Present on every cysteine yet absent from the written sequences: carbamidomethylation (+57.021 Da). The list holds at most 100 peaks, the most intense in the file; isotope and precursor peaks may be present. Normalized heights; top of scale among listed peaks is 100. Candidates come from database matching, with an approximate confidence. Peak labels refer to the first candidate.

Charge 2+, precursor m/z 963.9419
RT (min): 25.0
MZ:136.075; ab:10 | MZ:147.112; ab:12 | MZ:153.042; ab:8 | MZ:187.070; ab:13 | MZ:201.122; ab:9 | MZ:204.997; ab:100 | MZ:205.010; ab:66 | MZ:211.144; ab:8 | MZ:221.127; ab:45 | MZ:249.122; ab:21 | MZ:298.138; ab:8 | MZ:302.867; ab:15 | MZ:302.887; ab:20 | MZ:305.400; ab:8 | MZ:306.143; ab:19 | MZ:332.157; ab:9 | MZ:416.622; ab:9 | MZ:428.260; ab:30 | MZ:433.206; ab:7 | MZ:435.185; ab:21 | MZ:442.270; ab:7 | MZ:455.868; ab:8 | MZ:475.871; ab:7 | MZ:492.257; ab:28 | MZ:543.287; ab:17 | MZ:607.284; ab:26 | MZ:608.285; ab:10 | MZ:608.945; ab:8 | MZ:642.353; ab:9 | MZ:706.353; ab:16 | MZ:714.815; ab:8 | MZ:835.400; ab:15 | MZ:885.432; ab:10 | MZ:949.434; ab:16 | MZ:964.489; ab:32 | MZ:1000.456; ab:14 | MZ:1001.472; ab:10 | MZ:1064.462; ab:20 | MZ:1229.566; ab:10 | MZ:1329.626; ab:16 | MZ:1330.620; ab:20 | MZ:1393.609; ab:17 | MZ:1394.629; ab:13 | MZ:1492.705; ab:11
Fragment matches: 221.127 (a2), 249.122 (b2), 306.143 (b3), 428.260 (y4-CH4SO), 433.206 (internal FGEV), 435.185 (b4), 492.257 (y4), 543.287 (y5-CH4SO), 607.284 (y5), 608.285 (y5 13C), 642.353 (y6-CH4SO), 706.353 (y6), 835.400 (y7), 885.432 (y8-CH4SO), 949.434 (y8), 1064.462 (y9), 1329.626 (y12-CH4SO), 1330.620 (y12-CH4SO 13C), 1393.609 (y12)
Match: TFGEVTDLDNEVN[Deamidated]GM[Oxidation]LR - 99%
Modifications: deamidation on N13 and oxidation on M15
Matched intensity: 46%
Bond coverage: 10 of 16
From protein: Laminin subunit gamma-1 (Lamc1, P02468)
Position in protein: 1448-1464
Observed mass: 1925.869 Da

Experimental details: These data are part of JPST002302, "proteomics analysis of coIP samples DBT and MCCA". organism=Mus musculus. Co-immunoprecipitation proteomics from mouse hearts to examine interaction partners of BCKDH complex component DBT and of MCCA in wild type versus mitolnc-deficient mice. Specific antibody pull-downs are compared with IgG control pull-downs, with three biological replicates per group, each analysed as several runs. Recorded for this sample: genotype: wild type; treatment: anti-DBT antibody pull-down. For digestion, trypsin was used. The fragmentation method was HCD, and the measurements were made on Q Exactive.